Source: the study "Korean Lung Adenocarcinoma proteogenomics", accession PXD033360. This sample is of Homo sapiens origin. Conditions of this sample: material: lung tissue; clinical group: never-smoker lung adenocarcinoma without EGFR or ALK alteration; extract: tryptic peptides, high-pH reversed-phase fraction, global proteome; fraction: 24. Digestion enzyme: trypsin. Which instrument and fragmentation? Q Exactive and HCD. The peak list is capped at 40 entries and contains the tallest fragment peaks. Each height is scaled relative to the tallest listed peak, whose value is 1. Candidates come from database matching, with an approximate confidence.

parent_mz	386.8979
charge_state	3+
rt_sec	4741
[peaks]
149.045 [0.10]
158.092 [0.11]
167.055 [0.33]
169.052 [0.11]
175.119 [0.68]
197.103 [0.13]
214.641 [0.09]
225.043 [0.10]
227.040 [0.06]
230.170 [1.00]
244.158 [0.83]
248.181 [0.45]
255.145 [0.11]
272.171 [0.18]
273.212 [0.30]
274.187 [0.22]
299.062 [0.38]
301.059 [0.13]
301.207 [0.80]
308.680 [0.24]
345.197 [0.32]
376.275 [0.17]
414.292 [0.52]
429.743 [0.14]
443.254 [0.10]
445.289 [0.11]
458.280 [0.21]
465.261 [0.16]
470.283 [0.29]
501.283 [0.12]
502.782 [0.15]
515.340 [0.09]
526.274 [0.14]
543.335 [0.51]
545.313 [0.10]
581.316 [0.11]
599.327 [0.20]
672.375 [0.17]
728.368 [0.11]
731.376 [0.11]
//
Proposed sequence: (tmt)-ALEEGRVR (confidence 0.99)
Molecular formula: C46[13C]4H88N15[15N]O15; Share of listed intensity explained: 62%; Cleavages seen: 6 of 7; Protein's organism: Homo sapiens; Order not shown by the fragments: G5-R6
Identified fragments: 175.119 [y1+] | 274.187 [y2+] | 244.158 [y4++] | 308.680 [y5++] | 429.743 [y7++] | 301.207 [b1+] | 414.292 [b2+] | 543.335 [b3+] | 672.375 [b4+] | 443.254 [b6++] | 158.092 [y1-NH3+] | 470.283 [y4-NH3+] | 599.327 [y5-NH3+] | 728.368 [y6-NH3+] | 273.212 [a1+] | 515.340 [a3+] | 230.170 [tag ion]